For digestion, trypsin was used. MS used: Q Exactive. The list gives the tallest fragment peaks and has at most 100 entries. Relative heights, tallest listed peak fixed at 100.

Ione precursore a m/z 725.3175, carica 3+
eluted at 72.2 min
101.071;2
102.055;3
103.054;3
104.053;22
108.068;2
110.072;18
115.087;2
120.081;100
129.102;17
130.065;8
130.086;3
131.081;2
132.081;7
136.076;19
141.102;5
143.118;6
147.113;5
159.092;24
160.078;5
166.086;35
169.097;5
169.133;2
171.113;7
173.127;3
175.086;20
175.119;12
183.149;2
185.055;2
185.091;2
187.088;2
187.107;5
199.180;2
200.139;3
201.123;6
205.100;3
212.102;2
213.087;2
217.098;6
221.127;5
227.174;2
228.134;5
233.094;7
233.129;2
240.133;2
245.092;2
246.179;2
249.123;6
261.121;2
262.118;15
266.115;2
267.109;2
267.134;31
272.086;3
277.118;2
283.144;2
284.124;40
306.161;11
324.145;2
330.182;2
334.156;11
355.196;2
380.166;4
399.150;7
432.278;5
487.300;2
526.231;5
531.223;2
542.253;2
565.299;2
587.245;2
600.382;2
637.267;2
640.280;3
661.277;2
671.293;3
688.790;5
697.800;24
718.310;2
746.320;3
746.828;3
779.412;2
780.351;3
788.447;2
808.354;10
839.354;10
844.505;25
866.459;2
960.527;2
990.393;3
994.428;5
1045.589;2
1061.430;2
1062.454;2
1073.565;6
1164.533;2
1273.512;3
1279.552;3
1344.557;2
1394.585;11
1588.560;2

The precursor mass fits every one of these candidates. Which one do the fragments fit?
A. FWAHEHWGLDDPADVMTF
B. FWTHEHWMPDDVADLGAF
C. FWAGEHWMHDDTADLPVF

The answer is A.

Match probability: 99%
Explained peaks: 102.06 -> immonium E, 104.05 -> immonium M, 110.07 -> immonium H, 120.08 -> immonium F, 141.10 -> internal PA-CO, 143.12 -> internal GL-CO, 159.09 -> immonium W, 166.09 -> y1, 169.10 -> internal PA, 171.11 -> internal GL, 185.09 -> internal DP-CO, 205.10 -> internal MT-CO, 213.09 -> internal DP, 233.09 -> internal MT, 249.12 -> y2-H2O, 267.11 -> internal HE, 267.13 -> y2, 284.12 -> internal DPA, 306.16 -> a2, 324.15 -> internal HW, 334.16 -> b2, 380.17 -> y3-H2O, 399.15 -> internal DDPA, 526.23 -> b8 2+, 542.25 -> b4, 640.28 -> b10 2+, 671.29 -> b5, 688.79 -> b11-H2O 2+, 697.80 -> b11 2+, 746.32 -> b12 2+, 746.83 -> b12 2+ iso1, 780.35 -> y7, 808.35 -> b6, 839.35 -> b14 2+, 994.43 -> b7, 1164.53 -> b9, 1279.55 -> b10, 1394.59 -> b11